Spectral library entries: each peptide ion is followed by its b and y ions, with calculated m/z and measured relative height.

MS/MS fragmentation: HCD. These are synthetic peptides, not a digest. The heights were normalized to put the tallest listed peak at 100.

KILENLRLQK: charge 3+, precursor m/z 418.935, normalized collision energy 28
{147.113, 14} y1
{242.186, 3} b2
{275.171, 2} y2
{355.270, 2} b3
{356.224, 2} b6^2+
{386.245, 7} y6^2+
{388.255, 3} y3
{434.274, 5} b7^2+
{450.767, 15} y7^2+
{484.313, 2} b4
{490.816, 5} b8^2+
{507.309, 100} y8^2+
{544.357, 6} y4
{554.846, 8} b9^2+
{563.851, 71} y9^2+
{598.356, 1} b5
{657.441, 4} y5
{771.484, 16} y6
{900.526, 22} y7
{1013.610, 5} y8

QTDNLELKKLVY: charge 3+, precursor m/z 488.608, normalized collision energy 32
{182.081, 100} y1
{230.114, 3} b2
{281.150, 20} y2
{325.715, 2} y5^2+
{345.140, 1} b3
{382.257, 20} y6^2+
{394.234, 1} y3
{446.779, 8} y7^2+
{459.183, 3} b4
{503.321, 22} y8^2+
{522.329, 21} y4
{560.342, 20} y9^2+
{572.267, 2} b5
{592.338, 2} b10^2+
{617.856, 38} y10^2+
{641.872, 3} b11^2+
{650.424, 22} y5
{668.380, 10} y11^2+
{701.310, 1} b6
{763.508, 18} y6
{892.550, 10} y7
{942.489, 3} b8
{1005.634, 2} y8

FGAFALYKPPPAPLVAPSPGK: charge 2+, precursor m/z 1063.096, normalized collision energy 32
{147.113, 3} y1
{204.134, 5} y2
{205.097, 4} b2
{276.134, 19} b3
{301.187, 50} y3
{388.219, 6} y4
{423.203, 6} b4
{485.272, 31} y5
{494.240, 21} b5
{556.309, 19} y6
{565.832, 3} y12^2+
{595.324, 4} b11^2+
{607.324, 21} b6
{614.358, 7} y13^2+
{655.377, 5} y7
{678.406, 2} y14^2+
{770.387, 10} b7
{865.514, 13} y9
{898.482, 5} b8
{936.551, 2} y10
{995.535, 6} b9
{1033.604, 11} y11
{1130.657, 20} y12
{1227.710, 100} y13
{1260.678, 2} b12
{1355.805, 10} y14
{1518.868, 5} y15
{1569.883, 1} b15
{1631.952, 2} y16
{1640.920, 3} b16

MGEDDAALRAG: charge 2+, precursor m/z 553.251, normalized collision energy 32
{147.076, 4} y2
{189.069, 31} b2
{303.178, 17} y3
{318.112, 12} b3
{416.262, 24} y4
{433.139, 7} b4
{459.220, 2} y9^2+
{480.216, 2} b9^2+
{487.299, 37} y5
{548.166, 4} b5
{558.336, 49} y6
{673.363, 44} y7
{788.390, 57} y8
{917.432, 30} y9
{974.454, 100} y10

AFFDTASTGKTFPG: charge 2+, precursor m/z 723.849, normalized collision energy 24
{173.092, 100} y2
{219.113, 16} b2
{320.160, 9} y3
{366.181, 5} b3
{481.208, 7} b4
{606.325, 10} y6
{614.796, 5} y12^2+
{653.293, 6} b6
{707.372, 7} y7
{794.404, 19} y8
{865.441, 7} y9
{966.489, 6} y10
{1026.489, 4} b10
{1081.516, 5} y11
{1127.537, 8} b11
{1228.584, 6} y12
{1274.605, 39} b12

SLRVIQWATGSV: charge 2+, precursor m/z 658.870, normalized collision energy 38
{118.086, 29} y1
{201.123, 4} b2
{205.118, 51} y2
{262.140, 11} y3
{349.221, 8} b6^2+
{357.224, 20} b3
{363.187, 10} y4
{434.225, 2} y5
{442.261, 11} b7^2+
{456.293, 12} b4
{477.780, 6} b8^2+
{528.303, 3} b9^2+
{556.814, 2} b10^2+
{569.377, 32} b5
{697.436, 100} b6
{883.515, 45} b7
{954.552, 42} b8
{1055.600, 13} b9
{1112.621, 13} b10
{1116.616, 1} y10
{1199.653, 4} b11

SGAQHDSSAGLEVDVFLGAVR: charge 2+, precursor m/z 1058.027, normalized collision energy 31
{175.119, 23} y1
{216.098, 14} b3
{344.156, 14} b4
{345.224, 5} y3
{402.246, 31} y4
{481.215, 44} b5
{515.330, 20} y5
{596.242, 64} b6
{662.398, 30} y6
{677.797, 6} b14^2+
{683.274, 31} b7
{761.467, 83} y7
{770.306, 19} b8
{841.344, 19} b9
{876.494, 41} y8
{886.452, 100} y17^2+
{898.365, 15} b10
{975.562, 39} y9
{986.000, 5} y19^2+
{1011.449, 25} b11
{1014.511, 5} y20^2+
{1104.605, 56} y10
{1140.492, 23} b12
{1217.689, 26} y11
{1239.560, 16} b13
{1274.710, 97} y12
{1345.747, 67} y13
{1354.587, 17} b14
{1432.779, 58} y14
{1453.655, 8} b15
{1519.812, 91} y15
{1600.724, 6} b16
{1634.838, 90} y16
{1771.897, 27} y17

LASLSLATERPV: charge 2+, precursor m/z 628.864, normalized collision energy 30
{118.086, 3} y1
{185.128, 42} b2
{215.139, 21} y2
{272.160, 39} b3
{371.240, 10} y3
{385.245, 7} b4
{436.745, 2} y8^2+
{472.277, 9} b5
{500.283, 14} y4
{585.361, 3} b6
{601.330, 50} y5
{672.367, 95} y6
{785.452, 51} y7
{872.484, 100} y8
{985.568, 13} y9
{1042.589, 12} b10
{1072.600, 39} y10
{1143.637, 8} y11

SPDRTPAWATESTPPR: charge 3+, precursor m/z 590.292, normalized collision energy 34
{175.119, 19} y1
{185.092, 6} b2
{185.116, 6} y3^2+
{272.172, 9} y2
{279.138, 4} b5^2+
{300.119, 5} b3
{327.664, 2} b6^2+
{343.677, 1} y6^2+
{363.182, 6} b7^2+
{369.224, 59} y3
{394.201, 1} y7^2+
{456.220, 31} b4
{470.272, 29} y4
{491.741, 24} b9^2+
{542.265, 5} b10^2+
{557.304, 100} y5
{654.321, 1} b6
{686.347, 52} y6
{725.358, 81} b7
{787.394, 66} y7
{792.892, 3} y14^2+
{841.418, 7} y15^2+
{858.432, 31} y8
{911.437, 33} b8
{982.474, 24} b9
{1044.511, 4} y9
{1083.522, 4} b10
{1115.548, 1} y10
{1212.601, 2} y11